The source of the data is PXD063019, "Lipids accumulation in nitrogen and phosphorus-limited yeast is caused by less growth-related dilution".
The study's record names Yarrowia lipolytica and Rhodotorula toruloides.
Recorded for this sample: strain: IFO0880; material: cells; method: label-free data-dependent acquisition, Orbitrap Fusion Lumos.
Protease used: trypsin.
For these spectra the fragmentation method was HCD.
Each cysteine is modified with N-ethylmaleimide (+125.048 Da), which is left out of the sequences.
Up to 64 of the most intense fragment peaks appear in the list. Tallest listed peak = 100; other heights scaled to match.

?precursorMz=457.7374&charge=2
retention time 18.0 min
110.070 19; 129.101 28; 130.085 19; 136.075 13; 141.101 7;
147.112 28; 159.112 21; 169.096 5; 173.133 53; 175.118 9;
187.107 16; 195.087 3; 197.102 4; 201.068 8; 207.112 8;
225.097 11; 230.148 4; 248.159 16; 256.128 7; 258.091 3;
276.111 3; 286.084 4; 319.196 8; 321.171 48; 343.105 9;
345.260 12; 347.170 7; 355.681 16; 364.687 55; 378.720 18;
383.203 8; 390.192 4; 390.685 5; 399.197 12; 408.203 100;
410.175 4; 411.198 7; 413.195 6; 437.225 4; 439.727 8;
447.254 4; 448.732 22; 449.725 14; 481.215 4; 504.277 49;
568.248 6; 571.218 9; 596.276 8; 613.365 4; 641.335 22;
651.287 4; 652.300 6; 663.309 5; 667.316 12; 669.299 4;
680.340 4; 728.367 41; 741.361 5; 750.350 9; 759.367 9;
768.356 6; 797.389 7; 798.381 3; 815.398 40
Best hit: VSSHGQATK (99%)
PTMs: none
Formula: C37H63N13O14
Precursor error: -1.6 ppm
Explained intensity: 72%
Specificity: one end was not made by the enzyme
Assignments: {"y8²⁺": 408.20, "y7²⁺": 364.69, "y5": 504.28, "y6²⁺": 321.17, "y7": 728.37, "y8": 815.40, "y1": 147.11, "y1-H2O": 129.10, "y6": 641.34, "parent-H2O²⁺": 448.73, "a2": 159.11, "Imm-H": 110.07, "y1-NH3": 130.09, "y7-H2O²⁺": 355.68, "b2": 187.11, "y2": 248.16, "y8-H2O²⁺": 399.20, "b7": 667.32, "SH internal": 225.10, "b8-H2O": 750.35, "b6": 596.28, "a4": 383.20, "y3": 319.20, "b3-H2O": 256.13, "y8-H2O": 797.39, "b4": 411.20, "b8": 768.36, "b2-H2O": 169.10, "y2-H2O": 230.15, "SH-CO internal": 197.10, "y4": 447.25, "SHGQ internal": 410.18, "HG internal": 195.09}